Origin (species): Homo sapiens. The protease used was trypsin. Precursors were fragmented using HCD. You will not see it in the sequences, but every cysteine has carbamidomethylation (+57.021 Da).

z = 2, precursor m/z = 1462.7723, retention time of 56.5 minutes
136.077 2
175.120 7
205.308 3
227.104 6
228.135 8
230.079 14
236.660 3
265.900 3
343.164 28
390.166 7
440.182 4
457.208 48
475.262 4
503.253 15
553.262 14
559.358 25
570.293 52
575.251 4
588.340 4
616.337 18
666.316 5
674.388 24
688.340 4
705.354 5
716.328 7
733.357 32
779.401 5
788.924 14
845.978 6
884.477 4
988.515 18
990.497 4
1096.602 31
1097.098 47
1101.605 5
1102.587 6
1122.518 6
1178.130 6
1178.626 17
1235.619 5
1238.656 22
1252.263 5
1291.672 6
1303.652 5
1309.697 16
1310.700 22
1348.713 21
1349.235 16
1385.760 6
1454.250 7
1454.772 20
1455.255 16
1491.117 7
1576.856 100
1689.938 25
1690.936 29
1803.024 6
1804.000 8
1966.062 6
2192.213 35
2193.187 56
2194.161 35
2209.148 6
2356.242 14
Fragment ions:
m/z 136.077: immonium Y
m/z 175.120: y1
m/z 227.104: internal-PE
m/z 228.135: internal-IN
m/z 230.079: b2
m/z 343.164: b3
m/z 390.166: internal-YPE
m/z 440.182: b4-NH3
m/z 457.208: b4
m/z 503.253: internal-IYPE
m/z 553.262: b5-NH3
m/z 559.358: y5
m/z 570.293: b5
m/z 616.337: internal-PEYIL
m/z 674.388: y6
m/z 716.328: b6-NH3
m/z 733.357: b6
m/z 788.924: y15^2
m/z 988.515: y9
m/z 1096.602: y20^2
m/z 1097.098: y20^2 13C
m/z 1101.605: y10
m/z 1122.518: b9
m/z 1178.130: y21^2
m/z 1238.656: y11
m/z 1309.697: y12
m/z 1310.700: y12 13C
m/z 1454.250: prec-NH3^2
m/z 1576.856: y15
m/z 1689.938: y16
m/z 1690.936: y16 13C
m/z 1803.024: y17
Interpretation: NDINIYPEYILPGIAHLAQDDATIVR
Confidence: confident, 99%
Not ruled out: none in contention
PTMs: none
Chemical formula: C132H206N34O41
Calculated monoisotopic mass: 2923.5080 Da
Intensity explained: 66%
Residues the ladder does not order: N1-D2, P7-Y9, P12-I14, A18-D20, A22-V25